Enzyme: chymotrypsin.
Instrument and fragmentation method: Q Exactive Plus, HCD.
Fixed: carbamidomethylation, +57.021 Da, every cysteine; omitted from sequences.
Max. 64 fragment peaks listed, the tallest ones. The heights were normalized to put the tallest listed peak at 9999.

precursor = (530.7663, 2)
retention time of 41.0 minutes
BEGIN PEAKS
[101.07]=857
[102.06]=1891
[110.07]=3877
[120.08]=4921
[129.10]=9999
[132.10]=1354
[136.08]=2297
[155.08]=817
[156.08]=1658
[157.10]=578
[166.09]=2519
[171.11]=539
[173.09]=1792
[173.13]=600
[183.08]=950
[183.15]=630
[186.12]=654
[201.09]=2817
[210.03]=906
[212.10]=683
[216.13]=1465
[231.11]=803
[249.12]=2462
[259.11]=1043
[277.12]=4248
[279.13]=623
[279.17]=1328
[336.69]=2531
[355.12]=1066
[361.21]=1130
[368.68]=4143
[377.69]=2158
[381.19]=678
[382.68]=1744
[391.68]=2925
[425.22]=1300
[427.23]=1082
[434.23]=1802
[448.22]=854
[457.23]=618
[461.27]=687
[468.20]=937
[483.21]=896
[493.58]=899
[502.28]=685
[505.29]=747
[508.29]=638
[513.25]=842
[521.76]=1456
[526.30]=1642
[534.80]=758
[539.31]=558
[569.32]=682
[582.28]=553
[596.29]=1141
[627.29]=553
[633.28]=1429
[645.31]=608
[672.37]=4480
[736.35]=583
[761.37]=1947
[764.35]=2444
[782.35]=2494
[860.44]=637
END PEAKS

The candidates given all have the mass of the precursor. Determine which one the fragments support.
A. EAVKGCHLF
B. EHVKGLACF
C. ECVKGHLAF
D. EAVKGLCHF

A, i.e. EAVKGCHLF.

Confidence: very high
Ion assignments: 120.08 imm(F); 110.07 imm(H); 391.68 b7++; 201.09 b2; 166.09 y1; 782.35 b7; 764.35 b7-H2O; 761.37 y6; 102.06 a1; 173.09 a2; 382.68 b7-H2O++; 521.76 precursor-H2O++; 633.28 y5; 279.17 y2; 355.12 int(GCH); 183.08 b2-H2O; 468.20 int(GCHL); 483.21 int(KGCH); 448.22 b8++; 381.19 y6++; 860.44 y7; 627.29 b6-H2O